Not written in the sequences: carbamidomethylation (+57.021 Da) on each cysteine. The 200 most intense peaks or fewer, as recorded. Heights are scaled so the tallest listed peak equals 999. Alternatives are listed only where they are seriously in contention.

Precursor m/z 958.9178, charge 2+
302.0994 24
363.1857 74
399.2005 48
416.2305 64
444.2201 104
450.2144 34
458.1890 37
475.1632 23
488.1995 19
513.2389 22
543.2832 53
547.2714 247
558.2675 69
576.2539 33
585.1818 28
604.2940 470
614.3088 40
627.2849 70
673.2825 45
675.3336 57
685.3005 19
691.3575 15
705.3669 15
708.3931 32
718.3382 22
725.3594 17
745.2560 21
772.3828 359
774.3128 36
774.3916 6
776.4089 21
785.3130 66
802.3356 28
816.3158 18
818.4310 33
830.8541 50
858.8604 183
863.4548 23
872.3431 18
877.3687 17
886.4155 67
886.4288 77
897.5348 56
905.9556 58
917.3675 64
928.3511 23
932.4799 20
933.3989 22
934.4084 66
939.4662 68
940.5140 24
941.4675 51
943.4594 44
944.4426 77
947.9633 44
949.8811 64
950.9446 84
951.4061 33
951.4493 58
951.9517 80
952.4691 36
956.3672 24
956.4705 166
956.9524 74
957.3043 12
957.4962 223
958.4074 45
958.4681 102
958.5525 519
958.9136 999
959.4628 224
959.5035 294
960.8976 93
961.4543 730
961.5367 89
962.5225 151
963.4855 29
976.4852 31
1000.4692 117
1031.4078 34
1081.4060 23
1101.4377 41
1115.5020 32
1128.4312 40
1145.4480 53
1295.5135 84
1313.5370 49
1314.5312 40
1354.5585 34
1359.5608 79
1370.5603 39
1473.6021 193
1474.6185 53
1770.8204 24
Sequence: SLGWNDEDNNPAGPSSEK
ID confidence: 99%
Other candidates: none close
PTMs: none
Calculated monoisotopic mass: 1915.8184 Da
Cleavages seen: 13 of 17
Precursor neutral mass: 1915.821 Da
Fragment matches:
| m/z | ion |
|---|---|
| 363.1857 | y3 |
| 416.2305 | a4 |
| 444.2201 | b4 |
| 450.2144 | y4 |
| 547.2714 | y5 |
| 558.2675 | b5 |
| 604.2940 | y6 |
| 673.2825 | b6 |
| 675.3336 | y7 |
| 772.3828 | y8 |
| 785.3130 | b7-NH3 |
| 802.3356 | b7 |
| 858.8604 | y16^2 |
| 886.4288 | y9 |
| 917.3675 | b8 |
| 958.9136 | prec^2 |
| 1000.4692 | y10 |
| 1031.4078 | b9 |
| 1115.5020 | y11 |
| 1128.4312 | b10-NH3 |
| 1145.4480 | b10 |
| 1295.5135 | b12-H2O |
| 1313.5370 | b12 |
| 1314.5312 | b12+i |
| 1359.5608 | y13 |
| 1370.5603 | b13 |
| 1473.6021 | y14 |

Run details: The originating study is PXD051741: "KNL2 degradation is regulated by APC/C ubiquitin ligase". Source organism: Arabidopsis thaliana. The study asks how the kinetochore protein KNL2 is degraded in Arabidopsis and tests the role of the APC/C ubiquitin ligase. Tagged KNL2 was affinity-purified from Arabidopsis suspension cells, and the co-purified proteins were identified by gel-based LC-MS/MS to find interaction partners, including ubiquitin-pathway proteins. Experimental condition: extract: IgG bead affinity purification, in-gel tryptic digest. Proteins were cut into peptides with trypsin. The mass spectrometer was maXis.